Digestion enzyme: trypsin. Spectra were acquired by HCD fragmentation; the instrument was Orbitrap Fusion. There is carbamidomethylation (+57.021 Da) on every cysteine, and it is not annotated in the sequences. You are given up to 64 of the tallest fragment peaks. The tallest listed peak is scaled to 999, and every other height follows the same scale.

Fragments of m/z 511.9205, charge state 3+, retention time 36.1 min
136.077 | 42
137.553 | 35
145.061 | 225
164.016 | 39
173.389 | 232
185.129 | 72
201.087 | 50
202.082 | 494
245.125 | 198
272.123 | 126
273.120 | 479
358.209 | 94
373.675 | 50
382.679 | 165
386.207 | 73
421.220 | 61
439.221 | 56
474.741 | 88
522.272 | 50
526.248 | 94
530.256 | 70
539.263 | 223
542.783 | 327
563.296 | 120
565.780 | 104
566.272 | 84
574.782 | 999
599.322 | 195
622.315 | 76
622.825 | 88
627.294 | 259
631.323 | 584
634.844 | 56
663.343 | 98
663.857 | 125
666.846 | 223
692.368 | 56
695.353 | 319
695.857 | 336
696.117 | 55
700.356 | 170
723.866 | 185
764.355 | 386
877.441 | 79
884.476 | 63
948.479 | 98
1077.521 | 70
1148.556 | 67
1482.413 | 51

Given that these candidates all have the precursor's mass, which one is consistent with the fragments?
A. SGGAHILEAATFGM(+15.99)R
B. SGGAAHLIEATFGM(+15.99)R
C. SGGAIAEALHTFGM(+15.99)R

Answer: C
b and y ions matched: 9 for A, 9 for B and 20 for C.

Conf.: confident
Identified fragments: 526.25 y4; 627.29 y5 +T; 764.36 y6 +H; 382.68 y6²⁺; 877.44 y7 +L; 439.22 y7²⁺; 948.48 y8 +A; 474.74 y8²⁺; 1077.52 y9 +E; 539.26 y9²⁺; 1148.56 y10 +A; 574.78 y10²⁺; 631.32 y11²⁺ +I; 666.85 y12²⁺ +A; 695.35 y13²⁺ +G; 723.87 y14²⁺ +G; 145.06 b2 +SG; 202.08 b3 +G; 273.12 b4 +A; 386.21 b5 +I; 563.30 y5-CH4SO; 700.36 y6-CH4SO; 373.68 y6-H2O²⁺; 884.48 y8-CH4SO; 530.26 y9-H2O²⁺; 542.78 y10-CH4SO²⁺; 565.78 y10-H2O²⁺; 566.27 y10-NH3²⁺; 599.32 y11-CH4SO²⁺; 622.32 y11-H2O²⁺; 634.84 y12-CH4SO²⁺; 245.13 a4; 358.21 a5; 185.13 int(AI); 201.09 int(AE); 272.12 int(AEA); 695.86 y13²⁺ M+1